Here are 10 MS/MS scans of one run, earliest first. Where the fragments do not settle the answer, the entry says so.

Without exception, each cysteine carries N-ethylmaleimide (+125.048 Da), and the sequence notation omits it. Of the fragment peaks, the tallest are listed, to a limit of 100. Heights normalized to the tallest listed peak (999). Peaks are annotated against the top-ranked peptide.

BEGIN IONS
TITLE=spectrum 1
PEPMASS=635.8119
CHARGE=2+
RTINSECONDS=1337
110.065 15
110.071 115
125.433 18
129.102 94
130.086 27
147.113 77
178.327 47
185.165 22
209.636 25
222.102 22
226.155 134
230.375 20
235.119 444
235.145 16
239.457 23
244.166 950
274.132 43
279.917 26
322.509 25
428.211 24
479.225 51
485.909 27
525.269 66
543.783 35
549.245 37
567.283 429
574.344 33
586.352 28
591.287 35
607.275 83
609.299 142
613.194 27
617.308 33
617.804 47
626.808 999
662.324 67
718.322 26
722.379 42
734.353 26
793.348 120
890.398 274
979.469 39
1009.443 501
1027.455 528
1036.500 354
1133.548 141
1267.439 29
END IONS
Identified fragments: 147.113 = y1; 244.166 = y2; 609.299 = y5; 722.379 = y6; 979.469 = y8; 1036.500 = y9; 1133.548 = y10; 567.283 = y10^2; 235.119 = b2; 549.245 = b5; 662.324 = b6; 1027.455 = b9; 129.102 = y1-H2O; 130.086 = y1-NH3; 226.155 = y2-H2O; 591.287 = y5-H2O; 274.132 = b3-H2O; 1009.443 = b9-H2O; 626.808 = parent-H2O^2; 428.211 = int. GEQL; 479.225 = int. LPH[+15.9949]D; 525.269 = int. PGEQL; 110.071 = imm H
Candidates:
1) HPGEQLPH[+15.9949]DPK - likely, 65%
2) HPGEQLP[+15.9949]HDPK - long shot, 10%
3) another sequence or form - long shot, 25%
Same sequence; the site is what is uncertain.

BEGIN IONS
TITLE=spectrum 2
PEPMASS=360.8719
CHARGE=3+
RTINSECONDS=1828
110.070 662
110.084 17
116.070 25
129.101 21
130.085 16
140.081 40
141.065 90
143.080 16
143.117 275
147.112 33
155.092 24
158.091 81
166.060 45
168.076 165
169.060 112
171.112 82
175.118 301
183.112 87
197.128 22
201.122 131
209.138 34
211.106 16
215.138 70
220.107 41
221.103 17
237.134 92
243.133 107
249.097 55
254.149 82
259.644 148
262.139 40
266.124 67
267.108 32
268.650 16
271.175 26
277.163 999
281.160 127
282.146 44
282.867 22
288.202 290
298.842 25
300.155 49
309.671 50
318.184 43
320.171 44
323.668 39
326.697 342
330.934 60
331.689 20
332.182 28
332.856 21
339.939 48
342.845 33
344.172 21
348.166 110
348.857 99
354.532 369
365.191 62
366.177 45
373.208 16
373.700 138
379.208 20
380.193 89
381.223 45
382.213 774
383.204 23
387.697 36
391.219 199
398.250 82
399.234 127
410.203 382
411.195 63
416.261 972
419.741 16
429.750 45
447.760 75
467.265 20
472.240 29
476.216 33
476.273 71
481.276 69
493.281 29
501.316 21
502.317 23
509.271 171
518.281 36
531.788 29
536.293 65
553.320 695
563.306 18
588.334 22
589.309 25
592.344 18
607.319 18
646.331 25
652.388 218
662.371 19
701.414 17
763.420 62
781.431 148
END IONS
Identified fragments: 175.118 = y1; 288.202 = y2; 416.261 = y3; 553.320 = y4; 277.163 = y4^2; 652.388 = y5; 326.697 = y5^2; 781.431 = y6; 391.219 = y6^2; 447.760 = y7^2; 298.842 = y7^3; 476.273 = y8^2; 398.250 = y3-H2O; 399.234 = y3-NH3; 536.293 = y4-NH3; 268.650 = y4-NH3^2; 318.184 = y5-NH3^2; 763.420 = y6-H2O; 382.213 = y6-H2O^2; 467.265 = y8-H2O^2; 168.076 = b2-H2O; 169.060 = b2-NH3; 281.160 = b3-H2O; 282.146 = b3-NH3; 410.203 = b4-H2O; 509.271 = b5-H2O; 646.331 = b6-H2O; 323.668 = b6-H2O^2; 387.697 = b7-H2O^2; 158.091 = a2; 271.175 = a3; 354.532 = parent-H2O^3; 143.117 = int. GL-CO; 171.112 = int. GL; 209.138 = int. VH-CO; 215.138 = int. LE-CO; 237.134 = int. VH; 243.133 = int. LE; 266.124 = int. HQ; 300.155 = int. GLE; 348.166 = int. EVH-H2O; 365.191 = int. VHQ; 366.177 = int. EVH; 379.208 = int. HQL; 110.070 = imm H
Candidates:
1) QGLEVHQLR with an M+1 precursor - near certain, 99%

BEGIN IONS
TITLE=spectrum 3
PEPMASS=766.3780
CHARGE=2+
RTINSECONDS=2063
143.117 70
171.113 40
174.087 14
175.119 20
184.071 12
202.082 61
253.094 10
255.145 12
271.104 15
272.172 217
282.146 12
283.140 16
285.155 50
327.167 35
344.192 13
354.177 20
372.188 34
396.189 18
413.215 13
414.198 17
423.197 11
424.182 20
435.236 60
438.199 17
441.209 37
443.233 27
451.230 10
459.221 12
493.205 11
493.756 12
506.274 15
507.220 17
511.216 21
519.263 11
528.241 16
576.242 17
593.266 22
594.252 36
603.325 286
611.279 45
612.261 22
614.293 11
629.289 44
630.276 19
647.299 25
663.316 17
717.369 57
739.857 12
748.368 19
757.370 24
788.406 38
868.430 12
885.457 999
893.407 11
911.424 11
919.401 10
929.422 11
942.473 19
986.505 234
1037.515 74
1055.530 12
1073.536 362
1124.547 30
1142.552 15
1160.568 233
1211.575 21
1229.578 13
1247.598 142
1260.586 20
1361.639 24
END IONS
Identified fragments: 175.119 = y1; 272.172 = y2; 435.236 = y3; 506.274 = y4; 603.325 = y5; 717.369 = y6; 788.406 = y7; 885.457 = y8; 443.233 = y8^2; 986.505 = y9; 493.756 = y9^2; 1073.536 = y10; 1160.568 = y11; 1247.598 = y12; 1361.639 = y13; 171.113 = b2; 285.155 = b3; 372.188 = b4; 459.221 = b5; 647.299 = b7; 1260.586 = b13; 255.145 = y2-NH3; 868.430 = y8-NH3; 1055.530 = y10-H2O; 1142.552 = y11-H2O; 354.177 = b4-H2O; 441.209 = b5-H2O; 528.241 = b6-H2O; 629.289 = b7-H2O; 630.276 = b7-NH3; 911.424 = b10-H2O; 143.117 = a2; 344.192 = a4; 757.370 = parent-H2O^2; 174.087 = int. NS-CO; 184.071 = int. NS-H2O; 202.082 = int. NS; 283.140 = int. PAN; 451.230 = int. PANPA; 614.293 = int. PANPAY
Candidates:
1) GLNSSSTPANPAYPR - near certain, 99%

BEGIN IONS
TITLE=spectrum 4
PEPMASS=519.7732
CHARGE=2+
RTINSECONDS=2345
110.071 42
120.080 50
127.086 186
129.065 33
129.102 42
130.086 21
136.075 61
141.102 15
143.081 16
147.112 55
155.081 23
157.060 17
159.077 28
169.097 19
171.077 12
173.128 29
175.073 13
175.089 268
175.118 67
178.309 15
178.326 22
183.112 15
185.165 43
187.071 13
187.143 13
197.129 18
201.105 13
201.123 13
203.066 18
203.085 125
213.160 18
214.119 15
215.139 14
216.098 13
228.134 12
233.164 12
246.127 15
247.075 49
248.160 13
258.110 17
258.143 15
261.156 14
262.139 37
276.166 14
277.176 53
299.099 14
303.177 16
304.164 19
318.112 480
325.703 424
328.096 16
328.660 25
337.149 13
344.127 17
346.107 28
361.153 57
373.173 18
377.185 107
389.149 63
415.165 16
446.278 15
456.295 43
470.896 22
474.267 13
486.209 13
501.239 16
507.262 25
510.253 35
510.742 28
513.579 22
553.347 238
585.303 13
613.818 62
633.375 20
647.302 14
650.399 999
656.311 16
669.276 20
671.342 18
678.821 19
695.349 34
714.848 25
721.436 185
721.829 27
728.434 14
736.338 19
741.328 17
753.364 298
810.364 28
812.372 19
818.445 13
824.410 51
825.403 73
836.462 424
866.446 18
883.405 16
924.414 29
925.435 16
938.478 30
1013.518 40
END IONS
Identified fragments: 175.118 = y1; 456.295 = y4; 553.347 = y5; 277.176 = y5^2; 650.399 = y6; 325.703 = y6^2; 721.436 = y7; 836.462 = y8; 203.085 = b2; 318.112 = b3; 389.149 = b4; 633.375 = y6-NH3; 818.445 = y8-H2O; 175.089 = a2; 361.153 = a4; 141.102 = int. AP-CO; 159.077 = int. DA-CO; 169.097 = int. AP; 187.071 = int. DA; 247.075 = int. MD; 415.165 = int. MDAP
Candidates:
1) AMDAPPPALR - near certain, 99%

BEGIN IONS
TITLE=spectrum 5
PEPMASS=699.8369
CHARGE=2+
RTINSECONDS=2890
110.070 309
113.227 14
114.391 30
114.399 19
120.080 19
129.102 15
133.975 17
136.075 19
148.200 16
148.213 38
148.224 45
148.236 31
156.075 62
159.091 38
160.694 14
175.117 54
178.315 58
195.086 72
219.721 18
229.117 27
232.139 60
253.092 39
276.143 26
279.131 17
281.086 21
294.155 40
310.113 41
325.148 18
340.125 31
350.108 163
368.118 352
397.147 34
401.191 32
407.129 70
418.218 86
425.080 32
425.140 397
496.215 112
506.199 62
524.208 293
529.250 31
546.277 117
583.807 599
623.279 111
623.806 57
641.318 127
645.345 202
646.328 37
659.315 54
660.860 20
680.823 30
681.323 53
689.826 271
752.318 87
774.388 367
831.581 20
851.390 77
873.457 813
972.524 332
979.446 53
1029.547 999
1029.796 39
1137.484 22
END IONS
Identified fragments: 175.117 = y1; 232.139 = y2; 418.218 = y3; 546.277 = y4; 645.345 = y5; 774.388 = y6; 873.457 = y7; 972.524 = y8; 1029.547 = y9; 583.807 = y10^2; 641.318 = y11^2; 368.118 = b3; 425.140 = b4; 524.208 = b5; 623.279 = b6; 752.318 = b7; 851.390 = b8; 979.446 = b9; 401.191 = y3-NH3; 529.250 = y4-NH3; 350.108 = b3-H2O; 407.129 = b4-H2O; 506.199 = b5-H2O; 340.125 = a3; 397.147 = a4; 496.215 = a5; 689.826 = parent-H2O^2; 195.086 = int. HG; 229.117 = int. VE; 253.092 = int. DH; 294.155 = int. HGV; 310.113 = int. DHG; 110.070 = imm H; 159.091 = imm W
Candidates:
1) DDHGVVEVQWGR with an M+2 precursor - near certain, 99%

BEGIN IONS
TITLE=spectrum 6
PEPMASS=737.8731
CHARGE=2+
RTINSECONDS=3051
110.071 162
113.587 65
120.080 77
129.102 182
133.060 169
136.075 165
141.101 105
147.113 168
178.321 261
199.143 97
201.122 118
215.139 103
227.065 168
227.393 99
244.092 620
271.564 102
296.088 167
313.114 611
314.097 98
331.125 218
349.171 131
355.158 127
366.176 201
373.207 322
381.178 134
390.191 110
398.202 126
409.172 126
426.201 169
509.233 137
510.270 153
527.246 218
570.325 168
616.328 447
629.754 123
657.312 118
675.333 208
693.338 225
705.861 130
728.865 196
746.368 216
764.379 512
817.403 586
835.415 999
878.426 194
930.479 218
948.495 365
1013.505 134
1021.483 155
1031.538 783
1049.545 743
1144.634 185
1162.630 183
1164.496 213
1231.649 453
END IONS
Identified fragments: 147.113 = y1; 349.171 = y3; 693.338 = y7; 764.379 = y8; 835.415 = y9; 948.495 = y10; 1031.538 = y11; 1144.634 = y12; 1231.649 = y13; 616.328 = y13^2; 244.092 = b2; 331.125 = b3; 527.246 = b5; 129.102 = y1-H2O; 675.333 = y7-H2O; 746.368 = y8-H2O; 817.403 = y9-H2O; 930.479 = y10-H2O; 227.065 = b2-NH3; 313.114 = b3-H2O; 314.097 = b3-NH3; 426.201 = b4-H2O; 509.233 = b5-H2O; 728.865 = parent-H2O^2; 201.122 = int. SI
Candidates:
1) DQSIT[-18.0106]IAASSGLSDK - likely, 80%
2) DQS[-18.0106]ITIAASSGLSDK - long shot, 5%
Same sequence; the site is what is uncertain.

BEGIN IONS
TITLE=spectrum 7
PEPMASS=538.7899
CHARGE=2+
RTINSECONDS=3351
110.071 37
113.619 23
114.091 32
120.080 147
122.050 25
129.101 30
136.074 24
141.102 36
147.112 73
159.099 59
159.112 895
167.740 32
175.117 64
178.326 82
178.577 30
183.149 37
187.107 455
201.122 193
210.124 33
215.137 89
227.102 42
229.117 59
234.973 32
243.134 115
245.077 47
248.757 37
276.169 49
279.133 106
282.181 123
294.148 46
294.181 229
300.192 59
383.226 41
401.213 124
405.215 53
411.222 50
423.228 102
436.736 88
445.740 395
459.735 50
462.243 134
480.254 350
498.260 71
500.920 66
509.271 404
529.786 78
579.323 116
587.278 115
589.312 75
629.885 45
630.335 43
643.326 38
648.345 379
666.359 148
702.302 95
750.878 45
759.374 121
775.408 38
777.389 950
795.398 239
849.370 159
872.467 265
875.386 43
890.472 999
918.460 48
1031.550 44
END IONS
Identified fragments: 175.117 = y1; 276.169 = y2; 423.228 = y3; 480.254 = y4; 579.323 = y5; 648.345 = y6; 777.389 = y7; 890.472 = y8; 445.740 = y8^2; 187.107 = b2; 300.192 = b3; 498.260 = b5; 462.243 = y4-H2O; 630.335 = y6-H2O; 759.374 = y7-H2O; 872.467 = y8-H2O; 436.736 = y8-H2O^2; 282.181 = b3-H2O; 411.222 = b4-H2O; 159.112 = a2; 529.786 = parent-H2O^2; 215.137 = int. LE-CO; 243.134 = int. LE; 405.215 = int. VGFT; 120.080 = imm F
Candidates:
1) SVLES[-18.0106]VGFTR - very likely, 85%
2) another sequence or form - long shot, 15%

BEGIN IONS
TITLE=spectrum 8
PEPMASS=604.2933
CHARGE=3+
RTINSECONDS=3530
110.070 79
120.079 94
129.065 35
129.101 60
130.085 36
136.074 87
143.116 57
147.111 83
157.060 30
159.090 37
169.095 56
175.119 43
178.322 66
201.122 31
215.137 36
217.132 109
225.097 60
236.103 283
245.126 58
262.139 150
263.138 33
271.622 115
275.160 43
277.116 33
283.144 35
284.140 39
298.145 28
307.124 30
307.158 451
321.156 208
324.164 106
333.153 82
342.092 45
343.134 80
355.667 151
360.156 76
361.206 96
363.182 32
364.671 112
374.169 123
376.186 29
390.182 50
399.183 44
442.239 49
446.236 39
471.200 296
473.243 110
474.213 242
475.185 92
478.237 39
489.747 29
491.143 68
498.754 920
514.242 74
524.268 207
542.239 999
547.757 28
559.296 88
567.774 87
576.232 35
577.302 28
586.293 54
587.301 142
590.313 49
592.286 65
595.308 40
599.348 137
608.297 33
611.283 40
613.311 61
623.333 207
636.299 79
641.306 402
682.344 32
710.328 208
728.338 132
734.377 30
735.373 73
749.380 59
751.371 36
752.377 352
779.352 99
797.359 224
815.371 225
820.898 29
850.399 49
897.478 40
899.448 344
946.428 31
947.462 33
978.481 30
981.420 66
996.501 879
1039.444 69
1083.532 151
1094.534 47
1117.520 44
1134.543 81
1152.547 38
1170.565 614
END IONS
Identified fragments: 147.111 = y1; 262.139 = y2; 361.206 = y3; 524.268 = y4; 623.333 = y5; 752.377 = y6; 899.448 = y7; 996.501 = y8; 498.754 = y8^2; 1083.532 = y9; 1170.565 = y10; 225.097 = b2; 324.164 = b3; 471.200 = b4; 236.103 = b4^2; 542.239 = b5; 271.622 = b5^2; 641.306 = b6; 321.156 = b6^2; 728.338 = b7; 364.671 = b7^2; 815.371 = b8; 129.101 = y1-H2O; 130.085 = y1-NH3; 734.377 = y6-H2O; 978.481 = y8-H2O; 489.747 = y8-H2O^2; 1152.547 = y10-H2O; 478.237 = b5-CH4SO; 577.302 = b6-CH4SO; 710.328 = b7-H2O; 355.667 = b7-H2O^2; 751.371 = b8-CH4SO; 797.359 = b8-H2O; 399.183 = b8-H2O^2; 514.242 = a5; 613.311 = a6; 217.132 = int. PF-CO; 245.126 = int. PF; 263.138 = int. VY; 277.116 = int. FE; 374.169 = int. PFE; 376.186 = int. FEV; 636.299 = int. PFEVY; 735.373 = int. PFEVYV; 110.070 = imm H; 120.079 = imm F; 136.074 = imm Y
Candidates:
1) HSVM[+15.9949]AVSSPFEVYVDK - near certain, 99%

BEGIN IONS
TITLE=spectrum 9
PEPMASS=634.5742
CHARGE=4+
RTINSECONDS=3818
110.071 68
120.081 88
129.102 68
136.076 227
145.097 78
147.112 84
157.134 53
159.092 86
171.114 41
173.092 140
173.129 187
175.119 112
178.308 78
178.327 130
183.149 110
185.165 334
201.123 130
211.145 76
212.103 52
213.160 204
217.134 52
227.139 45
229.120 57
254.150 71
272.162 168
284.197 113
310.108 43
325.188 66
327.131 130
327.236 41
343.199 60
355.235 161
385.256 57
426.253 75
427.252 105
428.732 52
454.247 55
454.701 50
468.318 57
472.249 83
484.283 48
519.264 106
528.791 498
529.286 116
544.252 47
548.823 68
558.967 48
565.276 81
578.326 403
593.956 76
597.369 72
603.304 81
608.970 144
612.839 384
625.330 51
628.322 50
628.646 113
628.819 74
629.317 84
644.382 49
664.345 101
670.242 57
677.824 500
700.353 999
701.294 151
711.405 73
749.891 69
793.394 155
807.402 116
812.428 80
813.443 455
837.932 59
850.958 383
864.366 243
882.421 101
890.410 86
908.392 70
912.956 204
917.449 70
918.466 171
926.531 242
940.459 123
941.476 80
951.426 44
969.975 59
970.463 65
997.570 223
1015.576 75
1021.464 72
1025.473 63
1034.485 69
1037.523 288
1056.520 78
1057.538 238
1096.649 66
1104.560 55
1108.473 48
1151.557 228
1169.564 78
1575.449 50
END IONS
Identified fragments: no ion series assigned
Candidates: unknown

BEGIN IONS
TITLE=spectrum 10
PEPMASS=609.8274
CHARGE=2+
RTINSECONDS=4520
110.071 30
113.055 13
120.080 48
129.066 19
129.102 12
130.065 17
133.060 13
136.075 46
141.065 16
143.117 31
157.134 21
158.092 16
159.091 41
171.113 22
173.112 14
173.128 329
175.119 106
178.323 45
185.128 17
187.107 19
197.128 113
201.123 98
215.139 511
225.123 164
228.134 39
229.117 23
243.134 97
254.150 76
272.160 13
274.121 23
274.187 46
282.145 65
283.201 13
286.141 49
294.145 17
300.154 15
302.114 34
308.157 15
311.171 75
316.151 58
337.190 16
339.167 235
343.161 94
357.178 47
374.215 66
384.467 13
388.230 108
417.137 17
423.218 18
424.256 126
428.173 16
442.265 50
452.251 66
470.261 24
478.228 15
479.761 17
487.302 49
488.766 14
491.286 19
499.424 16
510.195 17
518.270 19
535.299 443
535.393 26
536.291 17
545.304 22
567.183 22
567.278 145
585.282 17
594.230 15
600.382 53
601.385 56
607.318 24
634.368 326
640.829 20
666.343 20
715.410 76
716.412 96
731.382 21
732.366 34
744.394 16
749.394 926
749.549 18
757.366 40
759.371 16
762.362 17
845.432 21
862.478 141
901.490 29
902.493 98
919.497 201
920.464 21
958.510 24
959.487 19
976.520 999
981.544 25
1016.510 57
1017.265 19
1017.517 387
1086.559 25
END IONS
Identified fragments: 175.119 = y1; 274.187 = y2; 388.230 = y3; 535.299 = y4; 634.368 = y5; 749.394 = y6; 862.478 = y7; 919.497 = y8; 976.520 = y9; 488.766 = y9^2; 545.304 = y10^2; 243.134 = b2; 300.154 = b3; 357.178 = b4; 470.261 = b5; 585.282 = b6; 158.092 = y1-NH3; 518.270 = y4-NH3; 731.382 = y6-H2O; 732.366 = y6-NH3; 901.490 = y8-H2O; 958.510 = y9-H2O; 959.487 = y9-NH3; 479.761 = y9-H2O^2; 225.123 = b2-H2O; 282.145 = b3-H2O; 339.167 = b4-H2O; 452.251 = b5-H2O; 567.278 = b6-H2O; 666.343 = b7-H2O; 215.139 = a2; 272.160 = a3; 442.265 = a5; 143.117 = int. LG-CO; 171.113 = int. LG; 201.123 = int. LD-CO; 228.134 = int. LGG; 229.117 = int. LD; 286.141 = int. GLD; 343.161 = int. GGLD; 120.080 = imm F
Candidates:
1) ELGGLDVFNVR - near certain, 99%

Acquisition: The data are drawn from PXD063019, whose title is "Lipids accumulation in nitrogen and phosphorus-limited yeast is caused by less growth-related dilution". Organisms in this study: Yarrowia lipolytica and Rhodotorula toruloides. Enzyme used for proteolysis: trypsin. Peptides were fragmented with HCD.